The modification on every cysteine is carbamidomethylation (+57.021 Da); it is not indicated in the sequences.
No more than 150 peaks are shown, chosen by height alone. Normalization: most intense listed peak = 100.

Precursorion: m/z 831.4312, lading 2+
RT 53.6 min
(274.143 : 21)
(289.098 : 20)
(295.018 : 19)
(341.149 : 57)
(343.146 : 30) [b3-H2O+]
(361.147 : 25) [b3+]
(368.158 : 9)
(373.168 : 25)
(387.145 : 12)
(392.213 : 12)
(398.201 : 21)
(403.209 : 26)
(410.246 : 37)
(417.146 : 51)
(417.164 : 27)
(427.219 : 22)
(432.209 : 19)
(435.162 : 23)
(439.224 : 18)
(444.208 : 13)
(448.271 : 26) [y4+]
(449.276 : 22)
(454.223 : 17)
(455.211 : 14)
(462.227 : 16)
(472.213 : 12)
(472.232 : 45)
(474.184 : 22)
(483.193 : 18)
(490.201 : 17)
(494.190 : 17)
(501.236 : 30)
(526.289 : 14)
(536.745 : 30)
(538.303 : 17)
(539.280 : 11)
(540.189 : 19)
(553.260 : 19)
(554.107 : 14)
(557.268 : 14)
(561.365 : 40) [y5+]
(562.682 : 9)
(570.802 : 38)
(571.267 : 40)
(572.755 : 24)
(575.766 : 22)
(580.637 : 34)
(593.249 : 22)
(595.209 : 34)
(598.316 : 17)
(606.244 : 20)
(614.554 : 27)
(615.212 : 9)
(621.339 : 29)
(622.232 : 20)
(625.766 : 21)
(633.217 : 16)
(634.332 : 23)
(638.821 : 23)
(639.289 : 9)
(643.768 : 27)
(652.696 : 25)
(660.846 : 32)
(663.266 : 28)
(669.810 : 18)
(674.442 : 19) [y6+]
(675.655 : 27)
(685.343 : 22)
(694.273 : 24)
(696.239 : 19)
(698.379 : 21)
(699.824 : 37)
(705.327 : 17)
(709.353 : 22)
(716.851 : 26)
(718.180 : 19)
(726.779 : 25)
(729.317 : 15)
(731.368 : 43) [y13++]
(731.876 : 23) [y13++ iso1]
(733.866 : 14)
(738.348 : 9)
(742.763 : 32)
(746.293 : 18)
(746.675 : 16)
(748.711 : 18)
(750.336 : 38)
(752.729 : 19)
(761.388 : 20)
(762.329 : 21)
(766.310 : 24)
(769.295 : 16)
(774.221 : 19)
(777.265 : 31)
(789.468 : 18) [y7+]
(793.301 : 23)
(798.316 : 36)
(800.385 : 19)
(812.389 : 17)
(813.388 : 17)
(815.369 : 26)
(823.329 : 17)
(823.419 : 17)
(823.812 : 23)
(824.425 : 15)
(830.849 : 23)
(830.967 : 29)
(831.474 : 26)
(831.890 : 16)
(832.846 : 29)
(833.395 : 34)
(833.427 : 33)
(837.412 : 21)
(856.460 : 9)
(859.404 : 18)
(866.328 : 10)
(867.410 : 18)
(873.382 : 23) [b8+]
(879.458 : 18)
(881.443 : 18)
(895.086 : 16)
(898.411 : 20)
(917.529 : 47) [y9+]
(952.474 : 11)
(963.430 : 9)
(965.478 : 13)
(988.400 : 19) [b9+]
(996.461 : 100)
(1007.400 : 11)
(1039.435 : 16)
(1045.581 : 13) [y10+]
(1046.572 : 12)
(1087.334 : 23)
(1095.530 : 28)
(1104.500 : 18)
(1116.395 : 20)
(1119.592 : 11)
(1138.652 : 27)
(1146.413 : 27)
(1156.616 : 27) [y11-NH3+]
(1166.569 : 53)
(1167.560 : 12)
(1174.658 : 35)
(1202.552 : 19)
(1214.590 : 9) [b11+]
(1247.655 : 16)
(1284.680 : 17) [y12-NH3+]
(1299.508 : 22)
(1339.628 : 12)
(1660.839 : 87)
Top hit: ISCQQQGADLLSITK
Certainty: 90%
Competing matches: -
Modifications: only the fixed ones | Chemical formula: C69H120N20O25S | Calculated mass: 1660.8454 Da | Precursor error: +1.5 ppm | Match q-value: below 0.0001 | Observed mass: 1660.848 Da | Stretches of unproven order: I1-S2, G7-A8, S12-K15

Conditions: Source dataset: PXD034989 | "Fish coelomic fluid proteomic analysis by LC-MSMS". The study characterises the proteome of rainbow trout coelomic fluid and looks for proteins that explain why salmonid eggs stay viable after ovulation. Coelomic fluid from three salmonid species was compared with ovarian fluid from non-salmonid fishes. Rainbow trout coelomic fluid was also fractionated by gel filtration and anion exchange, and the fractions that preserved egg viability were analysed. Proteolytic enzyme: trypsin. Acquisition was done on timsTOF Pro.